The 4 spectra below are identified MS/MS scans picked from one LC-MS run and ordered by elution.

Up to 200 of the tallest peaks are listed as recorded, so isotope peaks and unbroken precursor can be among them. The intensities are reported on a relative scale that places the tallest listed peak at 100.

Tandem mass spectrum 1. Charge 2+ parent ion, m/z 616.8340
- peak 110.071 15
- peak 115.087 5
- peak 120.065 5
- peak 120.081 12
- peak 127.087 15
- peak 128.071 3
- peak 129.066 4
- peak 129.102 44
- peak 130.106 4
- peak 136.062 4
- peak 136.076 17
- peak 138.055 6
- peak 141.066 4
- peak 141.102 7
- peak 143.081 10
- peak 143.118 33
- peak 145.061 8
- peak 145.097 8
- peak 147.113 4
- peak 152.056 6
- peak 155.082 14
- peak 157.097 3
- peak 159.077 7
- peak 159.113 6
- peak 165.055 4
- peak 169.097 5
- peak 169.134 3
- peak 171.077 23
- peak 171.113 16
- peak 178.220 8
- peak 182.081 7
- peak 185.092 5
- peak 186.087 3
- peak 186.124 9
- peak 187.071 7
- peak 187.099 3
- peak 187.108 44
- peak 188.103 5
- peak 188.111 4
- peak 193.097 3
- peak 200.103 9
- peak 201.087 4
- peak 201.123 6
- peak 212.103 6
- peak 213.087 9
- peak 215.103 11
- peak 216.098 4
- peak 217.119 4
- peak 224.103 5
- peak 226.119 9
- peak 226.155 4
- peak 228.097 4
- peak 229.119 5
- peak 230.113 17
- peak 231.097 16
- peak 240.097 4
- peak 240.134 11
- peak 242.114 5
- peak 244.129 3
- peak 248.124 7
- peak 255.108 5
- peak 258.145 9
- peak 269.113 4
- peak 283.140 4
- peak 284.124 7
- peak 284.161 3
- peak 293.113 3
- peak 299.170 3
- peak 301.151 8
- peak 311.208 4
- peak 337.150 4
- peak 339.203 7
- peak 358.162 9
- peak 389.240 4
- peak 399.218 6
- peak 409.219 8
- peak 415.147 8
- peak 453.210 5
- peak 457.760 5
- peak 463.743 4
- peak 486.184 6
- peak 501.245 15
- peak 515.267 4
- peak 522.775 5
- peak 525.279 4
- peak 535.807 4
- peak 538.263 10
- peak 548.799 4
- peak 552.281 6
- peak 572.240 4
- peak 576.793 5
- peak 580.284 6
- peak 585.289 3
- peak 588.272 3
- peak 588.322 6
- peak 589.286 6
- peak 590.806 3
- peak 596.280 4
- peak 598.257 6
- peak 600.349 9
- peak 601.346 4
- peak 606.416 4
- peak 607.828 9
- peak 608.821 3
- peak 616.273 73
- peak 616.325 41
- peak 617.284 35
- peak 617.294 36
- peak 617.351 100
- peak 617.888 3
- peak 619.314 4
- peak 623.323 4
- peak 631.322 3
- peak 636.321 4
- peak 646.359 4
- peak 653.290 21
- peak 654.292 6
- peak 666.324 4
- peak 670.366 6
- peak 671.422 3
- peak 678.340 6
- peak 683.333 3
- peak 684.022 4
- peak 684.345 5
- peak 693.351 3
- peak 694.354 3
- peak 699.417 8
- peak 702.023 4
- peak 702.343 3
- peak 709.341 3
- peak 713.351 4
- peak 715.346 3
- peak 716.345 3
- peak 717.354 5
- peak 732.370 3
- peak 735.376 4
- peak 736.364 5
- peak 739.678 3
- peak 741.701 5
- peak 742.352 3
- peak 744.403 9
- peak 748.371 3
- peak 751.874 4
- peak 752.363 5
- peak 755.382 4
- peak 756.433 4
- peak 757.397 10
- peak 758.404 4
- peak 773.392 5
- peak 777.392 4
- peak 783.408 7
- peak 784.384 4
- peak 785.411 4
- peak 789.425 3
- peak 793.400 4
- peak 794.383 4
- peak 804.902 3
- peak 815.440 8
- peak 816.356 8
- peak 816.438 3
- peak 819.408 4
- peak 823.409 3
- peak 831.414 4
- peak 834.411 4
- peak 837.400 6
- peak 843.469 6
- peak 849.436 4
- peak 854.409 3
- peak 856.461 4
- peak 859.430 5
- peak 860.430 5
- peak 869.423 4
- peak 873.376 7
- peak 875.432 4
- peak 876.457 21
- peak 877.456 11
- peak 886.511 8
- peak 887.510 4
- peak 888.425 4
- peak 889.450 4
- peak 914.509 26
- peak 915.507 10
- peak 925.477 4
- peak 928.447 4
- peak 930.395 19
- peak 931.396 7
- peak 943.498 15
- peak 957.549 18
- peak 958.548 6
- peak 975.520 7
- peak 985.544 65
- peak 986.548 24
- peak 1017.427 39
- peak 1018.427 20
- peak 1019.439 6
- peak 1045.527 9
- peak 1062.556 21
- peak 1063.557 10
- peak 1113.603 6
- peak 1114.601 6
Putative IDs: {"GLSVSRVGSAAQT": 0.99}
Peak assignments: y1 120.065, a2 143.118, b2 171.113, int. GSA 216.098, int. VGS-H2O 226.119, y2-H2O 230.113, y2-NH3 231.097, b3-H2O 240.134, int. VGS 244.129, y2 248.124, b3 258.145, y3-H2O 301.151, b4-H2O 339.203, b10^2+ 457.760, y11-H2O^2+ 522.775, y12^2+ 588.322, b6 600.349, p-H2O^2+ 607.828, a7 671.422, b7 699.417, b8 756.433, y8 789.425, b9 843.469, y9-NH3 859.430, y9-NH3 isotope 860.430, y9 876.457, y9 isotope 877.456, a10 886.511, a10 isotope 887.510, b10 914.509, b10 isotope 915.507, a11 957.549, a11 isotope 958.548, y10 975.520, b11 985.544, b11 isotope 986.548, y11-NH3 1045.527, y11 1062.556, y11 isotope 1063.557, b12 1113.603, b12 isotope 1114.601

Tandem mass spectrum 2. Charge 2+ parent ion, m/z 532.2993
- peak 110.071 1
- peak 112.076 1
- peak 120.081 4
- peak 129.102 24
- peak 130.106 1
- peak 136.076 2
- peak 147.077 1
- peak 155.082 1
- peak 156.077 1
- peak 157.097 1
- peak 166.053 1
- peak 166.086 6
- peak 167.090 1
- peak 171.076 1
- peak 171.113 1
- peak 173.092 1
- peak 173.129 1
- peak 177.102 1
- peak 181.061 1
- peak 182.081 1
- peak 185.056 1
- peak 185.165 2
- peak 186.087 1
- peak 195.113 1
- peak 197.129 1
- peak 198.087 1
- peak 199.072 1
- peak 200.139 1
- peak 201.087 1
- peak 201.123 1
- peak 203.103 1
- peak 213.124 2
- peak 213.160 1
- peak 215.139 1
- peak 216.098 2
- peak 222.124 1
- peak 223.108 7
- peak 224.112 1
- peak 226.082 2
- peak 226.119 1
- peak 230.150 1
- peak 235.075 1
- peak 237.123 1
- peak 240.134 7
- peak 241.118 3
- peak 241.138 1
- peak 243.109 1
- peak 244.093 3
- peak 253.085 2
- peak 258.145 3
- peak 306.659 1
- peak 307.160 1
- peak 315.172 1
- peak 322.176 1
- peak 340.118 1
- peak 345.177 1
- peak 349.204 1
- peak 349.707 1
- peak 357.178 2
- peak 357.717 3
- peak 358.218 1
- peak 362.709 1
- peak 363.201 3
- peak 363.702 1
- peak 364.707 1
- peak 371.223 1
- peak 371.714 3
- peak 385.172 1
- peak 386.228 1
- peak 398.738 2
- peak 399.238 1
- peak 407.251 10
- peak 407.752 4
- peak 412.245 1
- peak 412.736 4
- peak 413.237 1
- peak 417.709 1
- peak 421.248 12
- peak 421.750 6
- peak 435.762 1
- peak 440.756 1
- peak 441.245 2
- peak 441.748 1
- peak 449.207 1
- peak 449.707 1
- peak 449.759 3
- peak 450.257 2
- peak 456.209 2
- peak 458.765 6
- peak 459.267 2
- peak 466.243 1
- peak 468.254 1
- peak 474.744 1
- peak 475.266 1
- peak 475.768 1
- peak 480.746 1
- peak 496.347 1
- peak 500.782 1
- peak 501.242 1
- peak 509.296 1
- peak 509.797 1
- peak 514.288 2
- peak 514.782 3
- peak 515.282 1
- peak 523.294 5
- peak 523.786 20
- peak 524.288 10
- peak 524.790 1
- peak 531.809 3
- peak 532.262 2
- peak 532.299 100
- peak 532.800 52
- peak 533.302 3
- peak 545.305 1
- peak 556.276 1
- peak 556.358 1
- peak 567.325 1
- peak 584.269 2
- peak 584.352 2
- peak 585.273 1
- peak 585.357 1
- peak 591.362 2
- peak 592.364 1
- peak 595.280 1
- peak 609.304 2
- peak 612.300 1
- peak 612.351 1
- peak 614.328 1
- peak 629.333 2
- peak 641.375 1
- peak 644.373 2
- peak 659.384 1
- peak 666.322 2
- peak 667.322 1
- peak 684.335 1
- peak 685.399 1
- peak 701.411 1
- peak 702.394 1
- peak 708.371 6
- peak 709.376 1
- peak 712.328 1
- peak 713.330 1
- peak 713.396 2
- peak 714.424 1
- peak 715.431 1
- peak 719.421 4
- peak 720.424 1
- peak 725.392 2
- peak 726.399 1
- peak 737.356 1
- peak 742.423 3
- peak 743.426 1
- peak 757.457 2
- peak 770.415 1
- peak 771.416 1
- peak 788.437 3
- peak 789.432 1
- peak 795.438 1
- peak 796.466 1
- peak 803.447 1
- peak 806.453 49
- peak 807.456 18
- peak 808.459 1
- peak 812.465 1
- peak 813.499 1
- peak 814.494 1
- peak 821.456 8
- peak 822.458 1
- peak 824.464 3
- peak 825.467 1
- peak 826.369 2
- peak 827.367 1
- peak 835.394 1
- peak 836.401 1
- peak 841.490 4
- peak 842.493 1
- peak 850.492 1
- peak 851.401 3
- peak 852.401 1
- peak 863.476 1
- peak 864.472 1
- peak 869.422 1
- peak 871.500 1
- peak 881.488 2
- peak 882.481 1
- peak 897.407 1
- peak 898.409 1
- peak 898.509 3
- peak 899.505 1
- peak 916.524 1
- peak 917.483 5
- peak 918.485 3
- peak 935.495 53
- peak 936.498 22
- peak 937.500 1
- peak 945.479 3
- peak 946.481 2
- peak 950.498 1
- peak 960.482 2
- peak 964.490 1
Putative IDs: {"KESQRLVGF": 0.99}
Peak assignments: imm(F) 120.081, int. VG-CO 129.102, int. VG-CO isotope 130.106, int. VG 157.097, y1 166.086, y1 isotope 167.090, int. LV-CO 185.165, int. SQ-H2O 198.087, int. LV 213.160, int. SQ 216.098, y2 223.108, y2 isotope 224.112, a2 230.150, b4^2+ 237.123, b2-H2O 240.134, b2-NH3 241.118, b2-H2O isotope 241.138, b2 258.145, b5-NH3^2+ 306.659, b5-NH3^2+ isotope 307.160, b5^2+ 315.172, y3 322.176, b3 345.177, b6-H2O^2+ 362.709, b6-NH3^2+ 363.201, b6-NH3^2+ isotope 363.702, b6^2+ 371.714, b7-H2O^2+ 412.245, b7-NH3^2+ 412.736, b7-NH3^2+ isotope 413.237, b7^2+ 421.248, b7^2+ isotope 421.750, b8-H2O^2+ 440.756, b8-NH3^2+ 441.245, b8-NH3^2+ isotope 441.748, b8^2+ 449.759, b8^2+ isotope 450.257, b4-NH3 456.209, y8^2+ 468.254, int. ESQR 501.242, p-H2O^2+ 523.294, p-NH3^2+ 523.786, p-NH3^2+ isotope 524.288, p-NH3^2+ 2nd isotope 524.790, p^2+ 532.299, p^2+ isotope 532.800, p^2+ 2nd isotope 533.302, y5 591.362, y5 isotope 592.364, b5 629.333, y6-NH3 702.394, a6 714.424, a6 isotope 715.431, y6 719.421, y6 isotope 720.424, b6-NH3 725.392, b6-NH3 isotope 726.399, b6 742.423, b6 isotope 743.426, y7-H2O 788.437, y7 806.453, y7 isotope 807.456, y7 2nd isotope 808.459, a7 813.499, b7-NH3 824.464, b7-NH3 isotope 825.467, b7 841.490, b7 isotope 842.493, b8-NH3 881.488, b8 898.509, b8 isotope 899.505, y8-H2O 917.483, y8-H2O isotope 918.485, y8 935.495, y8 isotope 936.498, y8 2nd isotope 937.500

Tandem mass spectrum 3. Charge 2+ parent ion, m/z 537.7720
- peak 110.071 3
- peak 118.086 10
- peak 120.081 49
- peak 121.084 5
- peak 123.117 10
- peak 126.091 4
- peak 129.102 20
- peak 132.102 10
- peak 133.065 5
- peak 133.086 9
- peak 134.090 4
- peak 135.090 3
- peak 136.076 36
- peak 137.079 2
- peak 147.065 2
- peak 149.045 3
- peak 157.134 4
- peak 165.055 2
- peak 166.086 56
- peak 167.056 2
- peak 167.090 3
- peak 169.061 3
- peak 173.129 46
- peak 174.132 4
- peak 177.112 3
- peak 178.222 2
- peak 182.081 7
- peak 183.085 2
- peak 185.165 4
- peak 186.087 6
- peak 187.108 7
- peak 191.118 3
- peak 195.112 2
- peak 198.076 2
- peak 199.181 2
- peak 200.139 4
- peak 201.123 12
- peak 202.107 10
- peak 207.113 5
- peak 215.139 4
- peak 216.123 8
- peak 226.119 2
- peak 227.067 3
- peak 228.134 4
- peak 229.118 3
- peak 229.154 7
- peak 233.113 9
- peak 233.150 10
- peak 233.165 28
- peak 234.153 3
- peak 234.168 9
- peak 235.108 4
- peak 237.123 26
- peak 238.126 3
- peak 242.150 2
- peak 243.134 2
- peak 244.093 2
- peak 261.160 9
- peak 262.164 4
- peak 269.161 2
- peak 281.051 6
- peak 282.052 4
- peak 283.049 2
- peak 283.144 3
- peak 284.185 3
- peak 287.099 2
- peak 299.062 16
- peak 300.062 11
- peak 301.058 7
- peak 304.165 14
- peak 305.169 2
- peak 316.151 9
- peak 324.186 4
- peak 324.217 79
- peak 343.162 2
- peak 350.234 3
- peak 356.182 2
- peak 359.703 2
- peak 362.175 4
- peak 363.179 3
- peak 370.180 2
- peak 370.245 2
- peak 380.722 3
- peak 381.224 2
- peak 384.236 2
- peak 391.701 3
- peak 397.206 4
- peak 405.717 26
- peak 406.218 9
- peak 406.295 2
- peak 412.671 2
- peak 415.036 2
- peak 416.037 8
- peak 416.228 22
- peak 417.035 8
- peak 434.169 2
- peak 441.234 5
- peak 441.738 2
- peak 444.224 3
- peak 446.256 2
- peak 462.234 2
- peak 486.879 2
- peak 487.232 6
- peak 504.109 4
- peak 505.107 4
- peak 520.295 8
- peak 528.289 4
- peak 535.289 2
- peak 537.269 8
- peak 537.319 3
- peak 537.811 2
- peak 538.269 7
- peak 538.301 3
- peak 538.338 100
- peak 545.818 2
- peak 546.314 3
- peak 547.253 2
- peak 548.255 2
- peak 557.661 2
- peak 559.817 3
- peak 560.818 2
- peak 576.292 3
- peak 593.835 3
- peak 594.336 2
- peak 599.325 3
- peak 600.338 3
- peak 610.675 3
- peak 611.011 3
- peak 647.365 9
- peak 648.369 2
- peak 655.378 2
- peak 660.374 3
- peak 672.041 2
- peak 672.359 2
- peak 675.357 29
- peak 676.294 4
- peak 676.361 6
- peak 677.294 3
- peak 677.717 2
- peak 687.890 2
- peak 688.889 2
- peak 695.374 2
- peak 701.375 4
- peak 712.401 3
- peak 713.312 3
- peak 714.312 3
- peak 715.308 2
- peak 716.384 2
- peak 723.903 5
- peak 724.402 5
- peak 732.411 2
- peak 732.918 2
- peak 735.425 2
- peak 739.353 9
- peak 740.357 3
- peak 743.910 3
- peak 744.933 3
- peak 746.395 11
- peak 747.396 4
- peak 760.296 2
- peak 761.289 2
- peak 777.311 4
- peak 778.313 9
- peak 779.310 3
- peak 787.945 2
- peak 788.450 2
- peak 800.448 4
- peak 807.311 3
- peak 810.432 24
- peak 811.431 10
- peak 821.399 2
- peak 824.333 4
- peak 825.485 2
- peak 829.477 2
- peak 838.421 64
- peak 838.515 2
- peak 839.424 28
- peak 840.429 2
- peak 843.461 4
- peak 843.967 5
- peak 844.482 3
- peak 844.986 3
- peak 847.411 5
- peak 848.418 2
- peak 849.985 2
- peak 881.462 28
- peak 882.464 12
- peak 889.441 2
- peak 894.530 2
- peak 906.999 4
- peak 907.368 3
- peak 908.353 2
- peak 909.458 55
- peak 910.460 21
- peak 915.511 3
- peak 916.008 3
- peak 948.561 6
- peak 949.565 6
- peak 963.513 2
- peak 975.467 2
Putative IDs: {"VQRGSFYAF": 0.99}
Peak assignments: imm(F) 120.081, imm(F) isotope 121.084, imm(Y) 136.076, imm(Y) isotope 137.079, y1 166.086, y1 isotope 167.090, a2 200.139, b2 228.134, y2 237.123, y2 isotope 238.126, b3 384.236, b5 528.289, y4 547.253, a6 647.365, a6 isotope 648.369, b6 675.357, b6 isotope 676.361, b7-NH3 821.399, b7 838.421, b7 isotope 839.424, b7 2nd isotope 840.429, y7 847.411, y7 isotope 848.418, a8 881.462, a8 isotope 882.464, b8 909.458, b8 isotope 910.460, y8 975.467

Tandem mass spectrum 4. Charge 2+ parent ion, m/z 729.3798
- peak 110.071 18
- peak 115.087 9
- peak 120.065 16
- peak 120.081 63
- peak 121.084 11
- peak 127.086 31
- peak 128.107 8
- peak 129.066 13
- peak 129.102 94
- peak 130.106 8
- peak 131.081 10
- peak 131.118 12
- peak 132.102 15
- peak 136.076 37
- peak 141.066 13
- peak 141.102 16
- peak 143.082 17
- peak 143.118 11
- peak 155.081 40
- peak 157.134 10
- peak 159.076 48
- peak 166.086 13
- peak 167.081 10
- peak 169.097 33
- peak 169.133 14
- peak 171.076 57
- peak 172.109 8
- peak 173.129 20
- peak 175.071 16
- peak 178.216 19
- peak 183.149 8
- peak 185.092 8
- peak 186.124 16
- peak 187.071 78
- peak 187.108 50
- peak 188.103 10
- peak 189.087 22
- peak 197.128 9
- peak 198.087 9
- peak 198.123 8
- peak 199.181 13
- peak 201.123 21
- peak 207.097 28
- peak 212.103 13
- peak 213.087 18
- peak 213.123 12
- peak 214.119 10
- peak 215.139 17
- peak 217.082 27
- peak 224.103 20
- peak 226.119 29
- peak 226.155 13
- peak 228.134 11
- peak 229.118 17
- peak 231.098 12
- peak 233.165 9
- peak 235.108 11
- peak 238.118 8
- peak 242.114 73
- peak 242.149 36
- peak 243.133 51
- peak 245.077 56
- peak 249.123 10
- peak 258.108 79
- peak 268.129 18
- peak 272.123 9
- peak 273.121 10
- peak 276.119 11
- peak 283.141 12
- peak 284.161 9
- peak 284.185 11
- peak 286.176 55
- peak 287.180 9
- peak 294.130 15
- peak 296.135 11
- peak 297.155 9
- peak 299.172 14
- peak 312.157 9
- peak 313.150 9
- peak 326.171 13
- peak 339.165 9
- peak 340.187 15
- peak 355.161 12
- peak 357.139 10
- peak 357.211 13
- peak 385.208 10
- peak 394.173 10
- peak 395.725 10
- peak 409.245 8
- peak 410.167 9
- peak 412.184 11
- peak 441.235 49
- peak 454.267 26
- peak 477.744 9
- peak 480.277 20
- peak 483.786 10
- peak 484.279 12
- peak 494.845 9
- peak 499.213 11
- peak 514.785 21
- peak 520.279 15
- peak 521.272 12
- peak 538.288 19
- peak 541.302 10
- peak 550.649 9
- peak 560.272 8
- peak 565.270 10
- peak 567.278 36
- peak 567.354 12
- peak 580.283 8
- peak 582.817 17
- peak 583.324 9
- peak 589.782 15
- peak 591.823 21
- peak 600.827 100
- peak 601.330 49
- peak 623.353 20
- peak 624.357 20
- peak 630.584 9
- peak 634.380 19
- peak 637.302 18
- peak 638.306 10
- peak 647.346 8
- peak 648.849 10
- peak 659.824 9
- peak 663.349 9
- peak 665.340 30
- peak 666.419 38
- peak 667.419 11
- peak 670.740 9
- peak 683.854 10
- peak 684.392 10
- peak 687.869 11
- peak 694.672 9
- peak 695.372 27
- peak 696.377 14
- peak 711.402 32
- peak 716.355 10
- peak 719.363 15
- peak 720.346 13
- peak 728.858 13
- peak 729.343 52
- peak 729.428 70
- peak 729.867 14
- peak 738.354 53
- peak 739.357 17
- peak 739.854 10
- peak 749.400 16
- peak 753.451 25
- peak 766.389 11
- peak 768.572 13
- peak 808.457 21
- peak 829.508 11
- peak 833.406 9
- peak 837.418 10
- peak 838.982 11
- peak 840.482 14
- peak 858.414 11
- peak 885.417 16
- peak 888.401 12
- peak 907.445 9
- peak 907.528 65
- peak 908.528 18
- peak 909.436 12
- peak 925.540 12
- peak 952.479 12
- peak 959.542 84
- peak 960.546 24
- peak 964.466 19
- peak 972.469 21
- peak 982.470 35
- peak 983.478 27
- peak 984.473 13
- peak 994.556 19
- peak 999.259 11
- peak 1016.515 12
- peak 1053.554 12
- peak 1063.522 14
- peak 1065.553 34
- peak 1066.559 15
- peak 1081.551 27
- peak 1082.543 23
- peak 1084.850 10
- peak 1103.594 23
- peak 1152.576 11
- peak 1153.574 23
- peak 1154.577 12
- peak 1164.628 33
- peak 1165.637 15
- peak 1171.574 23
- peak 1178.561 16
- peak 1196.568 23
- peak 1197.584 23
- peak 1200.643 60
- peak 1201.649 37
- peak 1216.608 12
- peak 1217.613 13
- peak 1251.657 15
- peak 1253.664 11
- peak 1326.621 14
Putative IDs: {"DAAPGSPLDKLVSST": 0.99}
Peak assignments: y1 120.065, a2 159.076, b2 187.071, y2-H2O 189.087, y2 207.097, int. PGS-H2O 224.103, int. APG 226.119, int. PGS 242.114, b3 258.108, y3-H2O 276.119, y3 294.130, int. AAPG 297.155, int. APGS 313.150, int. PLD 326.171, int. PGSP 339.165, b4 355.161, int. LDK 357.211, b5-H2O 394.173, b5 412.184, int. PLDK 454.267, y9^2+ 480.277, b6 499.213, y10-H2O^2+ 514.785, int. PGSPLD 567.278, int. PLDKL 567.354, b12^2+ 582.817, y12-H2O^2+ 591.823, y12^2+ 600.827, y12^2+ isotope 601.330, y6 634.380, y14-NH3^2+ 663.349, int. PLDKLV 666.419, int. PLDKLV isotope 667.419, y7 749.400, b10 952.479, y9 959.542, y9 isotope 960.546, b11 1065.553, b11 isotope 1066.559, y11 1103.594, b12 1164.628, b12 isotope 1165.637, y12 1200.643, y12 isotope 1201.649, b13 1251.657, y13-H2O 1253.664

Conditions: Organism of origin: Homo sapiens. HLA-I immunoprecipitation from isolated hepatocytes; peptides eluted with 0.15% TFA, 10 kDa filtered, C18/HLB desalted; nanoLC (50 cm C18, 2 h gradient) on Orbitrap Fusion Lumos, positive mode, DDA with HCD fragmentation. Experimental condition: extract: HLA-I bound peptides (immunoprecipitation). The analysis was done without digesting the sample with a protease. Spectra were acquired by HCD fragmentation; the instrument was Orbitrap Fusion Lumos.